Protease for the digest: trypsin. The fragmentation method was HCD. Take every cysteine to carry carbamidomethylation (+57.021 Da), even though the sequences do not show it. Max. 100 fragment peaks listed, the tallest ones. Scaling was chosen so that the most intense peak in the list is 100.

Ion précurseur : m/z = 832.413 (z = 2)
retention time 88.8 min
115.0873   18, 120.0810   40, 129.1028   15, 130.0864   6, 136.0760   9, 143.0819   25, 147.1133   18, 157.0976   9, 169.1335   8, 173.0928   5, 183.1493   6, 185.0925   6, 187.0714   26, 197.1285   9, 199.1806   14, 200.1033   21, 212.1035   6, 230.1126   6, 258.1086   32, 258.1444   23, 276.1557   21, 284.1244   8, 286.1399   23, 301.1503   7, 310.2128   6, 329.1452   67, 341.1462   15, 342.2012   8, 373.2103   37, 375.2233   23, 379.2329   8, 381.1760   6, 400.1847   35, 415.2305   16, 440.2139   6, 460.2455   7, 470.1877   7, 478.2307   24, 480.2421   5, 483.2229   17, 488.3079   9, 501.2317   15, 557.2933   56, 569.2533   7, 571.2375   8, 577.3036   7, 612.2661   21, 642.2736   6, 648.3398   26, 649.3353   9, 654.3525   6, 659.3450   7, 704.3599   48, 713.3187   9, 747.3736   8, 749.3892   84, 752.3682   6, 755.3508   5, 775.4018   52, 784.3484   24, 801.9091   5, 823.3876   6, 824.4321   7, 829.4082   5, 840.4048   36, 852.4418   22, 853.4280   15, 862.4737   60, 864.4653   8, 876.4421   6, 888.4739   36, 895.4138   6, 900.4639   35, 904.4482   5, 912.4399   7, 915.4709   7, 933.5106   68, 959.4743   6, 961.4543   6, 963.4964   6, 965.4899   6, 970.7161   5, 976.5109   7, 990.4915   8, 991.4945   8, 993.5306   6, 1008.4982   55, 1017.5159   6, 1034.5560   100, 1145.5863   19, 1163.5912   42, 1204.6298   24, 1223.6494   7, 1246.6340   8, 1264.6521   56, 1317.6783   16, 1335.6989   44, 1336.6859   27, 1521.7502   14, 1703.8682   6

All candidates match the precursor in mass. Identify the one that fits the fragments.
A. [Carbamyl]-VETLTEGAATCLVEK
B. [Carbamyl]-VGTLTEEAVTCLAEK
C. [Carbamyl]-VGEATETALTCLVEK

C, sequence [Carbamyl]-VGEATETALTCLVEK. b and y ions matched: 8 for A, 6 for B and 18 for C.

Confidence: 0.99
Assigned peaks: 115.09 [a1], 129.10 [y1-H2O], 130.09 [y1-NH3], 143.08 [b1], 147.11 [y1], 173.09 [internal AT], 187.07 [internal GE], 200.10 [b2], 258.11 [internal GEA], 258.14 [y2-H2O], 276.16 [y2], 301.15 [a3], 329.15 [b3], 342.20 [internal LVE], 375.22 [y3], 400.18 [b4], 483.22 [b5-H2O], 488.31 [y4], 501.23 [b5], 612.27 [b6-H2O], 648.34 [y5], 659.35 [y12-H2O^2], 713.32 [b7-H2O], 749.39 [y6], 752.37 [y14-H2O^2], 784.35 [b8-H2O], 862.47 [y7], 933.51 [y8], 1034.56 [y9], 1145.59 [y10-H2O], 1163.59 [y10], 1246.63 [y11-H2O], 1264.65 [y11], 1317.68 [y12-H2O], 1335.70 [y12], 1521.75 [y14]